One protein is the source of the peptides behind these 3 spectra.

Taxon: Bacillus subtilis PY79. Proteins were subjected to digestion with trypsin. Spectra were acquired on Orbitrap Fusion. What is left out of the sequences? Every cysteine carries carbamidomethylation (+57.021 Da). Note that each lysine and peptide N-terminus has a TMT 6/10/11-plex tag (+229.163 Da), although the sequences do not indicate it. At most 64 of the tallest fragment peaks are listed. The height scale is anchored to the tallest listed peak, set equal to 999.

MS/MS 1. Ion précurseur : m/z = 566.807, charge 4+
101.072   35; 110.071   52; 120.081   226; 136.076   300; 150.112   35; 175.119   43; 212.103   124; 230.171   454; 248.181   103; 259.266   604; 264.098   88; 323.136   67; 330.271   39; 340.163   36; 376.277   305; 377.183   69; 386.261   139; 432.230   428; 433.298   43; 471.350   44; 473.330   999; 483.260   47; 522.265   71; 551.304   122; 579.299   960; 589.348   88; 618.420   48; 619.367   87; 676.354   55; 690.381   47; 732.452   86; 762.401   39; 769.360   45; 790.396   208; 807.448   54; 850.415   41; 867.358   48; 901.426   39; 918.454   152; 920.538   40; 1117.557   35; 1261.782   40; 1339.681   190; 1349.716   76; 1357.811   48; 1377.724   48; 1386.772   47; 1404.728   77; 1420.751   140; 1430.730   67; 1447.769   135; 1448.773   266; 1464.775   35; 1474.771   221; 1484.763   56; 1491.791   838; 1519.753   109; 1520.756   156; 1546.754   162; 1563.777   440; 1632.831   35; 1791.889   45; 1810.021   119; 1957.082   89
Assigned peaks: 175.12 y1 +R, 589.35 y5, 807.45 y7 +AF, 920.54 y8 +L, 432.23 b2 +SD, 579.30 b3 +F, 676.35 b4 +P, 790.40 b5 +N, 918.45 b6 +Q, 901.43 b6-NH3, 551.30 a3, 762.40 a5, 340.16 internal-PNQ, 101.07 imm Q, 120.08 imm F, 230.17 whole tag
Candidate: SDFPNQVNNVLAFPGIFR
Assignment confidence: 99%
Other candidates: none close

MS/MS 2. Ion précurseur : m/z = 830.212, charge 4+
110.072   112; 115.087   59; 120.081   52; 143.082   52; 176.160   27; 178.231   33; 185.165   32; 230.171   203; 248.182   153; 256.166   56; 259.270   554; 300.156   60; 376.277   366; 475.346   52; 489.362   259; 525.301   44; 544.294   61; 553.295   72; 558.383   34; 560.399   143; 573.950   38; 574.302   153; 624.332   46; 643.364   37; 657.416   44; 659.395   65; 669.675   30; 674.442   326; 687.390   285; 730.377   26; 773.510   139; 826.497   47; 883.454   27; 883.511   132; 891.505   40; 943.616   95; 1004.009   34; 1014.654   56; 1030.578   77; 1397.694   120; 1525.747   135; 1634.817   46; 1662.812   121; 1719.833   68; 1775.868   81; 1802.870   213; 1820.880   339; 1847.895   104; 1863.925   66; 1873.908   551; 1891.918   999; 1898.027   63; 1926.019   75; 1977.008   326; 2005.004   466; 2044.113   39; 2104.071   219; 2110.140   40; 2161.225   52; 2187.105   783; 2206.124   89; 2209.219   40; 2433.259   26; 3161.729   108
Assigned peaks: 376.28 y1 +K, 489.36 y2 +L, 560.40 y3 +A, 674.44 y4 +N, 773.51 y5 +V, 943.62 y7 +GL, 1014.65 y8 +A, 574.30 b3 +ETN, 687.39 b4 +I, 883.51 b6 +PV, 1030.58 b7 +F, 1397.69 b10 +HDD, 1525.75 b11 +Q, 1662.81 b12 +H, 1719.83 b13 +G, 573.95 b13³⁺, 1820.88 b14 +T, 1891.92 b15 +A, 2005.00 b16 +I, 2104.07 b17 +V, 1802.87 b14-H2O, 1873.91 b15-H2O, 2187.11 b18-H2O, 659.40 a4, 1634.82 a12, 1863.93 a15, 1977.01 a16, 110.07 imm H, 120.08 imm F, 230.17 whole tag
Candidate: ETNIPVFHDDQHGTAIVTVAGLVNALK
Assignment confidence: 99%
Other candidates: none close

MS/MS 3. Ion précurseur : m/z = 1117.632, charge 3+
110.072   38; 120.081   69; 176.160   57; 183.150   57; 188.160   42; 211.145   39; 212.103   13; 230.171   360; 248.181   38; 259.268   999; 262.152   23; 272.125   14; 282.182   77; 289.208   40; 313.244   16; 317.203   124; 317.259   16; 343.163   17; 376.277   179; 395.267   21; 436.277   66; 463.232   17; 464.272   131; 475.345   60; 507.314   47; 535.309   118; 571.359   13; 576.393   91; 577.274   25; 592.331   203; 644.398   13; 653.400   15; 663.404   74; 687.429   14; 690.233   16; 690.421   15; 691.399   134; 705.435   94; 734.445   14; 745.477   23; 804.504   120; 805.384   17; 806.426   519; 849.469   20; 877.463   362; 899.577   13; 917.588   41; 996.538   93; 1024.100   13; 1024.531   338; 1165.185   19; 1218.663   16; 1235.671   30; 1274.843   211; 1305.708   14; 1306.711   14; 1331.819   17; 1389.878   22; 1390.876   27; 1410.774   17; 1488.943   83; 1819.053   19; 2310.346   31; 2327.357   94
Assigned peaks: 376.28 y1 +K, 475.35 y2 +V, 576.39 y3 +T, 705.44 y4 +E, 804.50 y5 +V, 917.59 y6 +I, 1274.84 y7 +K, 1389.88 y8 +D, 1488.94 y9 +V, 1819.05 y12 +TND, 2327.36 y17, 317.20 b1 +S, 464.27 b2 +F, 535.31 b3 +A, 592.33 b4 +G, 691.40 b5 +V, 806.43 b6 +D, 877.46 b7 +A, 1024.53 b8 +F, 1305.71 b11 +PIA, 687.43 y4-H2O, 899.58 y6-H2O, 2310.35 y17-NH3, 289.21 a1, 436.28 a2, 507.31 a3, 663.40 a5, 849.47 a7, 996.54 a8, 183.15 internal-PI-CO, 211.15 internal-PI, 272.13 internal-GVD, 282.18 internal-PIA, 343.16 internal-AGVD, 395.27 internal-PIAL, 120.08 imm F, 230.17 whole tag, 1306.71 b11 13C, 1390.88 y8 13C
Candidate: SFAGVDAFPIALNTNDVDKIVETVK
Assignment confidence: 99%
Other candidates: none close

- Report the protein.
  Bifunctional malic/malolactic enzyme (ytsJ, O34962).

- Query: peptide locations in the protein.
  SFAGVDAFPIALNTNDVDKIVETVK (97-121), ETNIPVFHDDQHGTAIVTVAGLVNALK (150-176), SDFPNQVNNVLAFPGIFR (309-326).

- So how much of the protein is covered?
  Of 410 residues, they cover 70 (17%).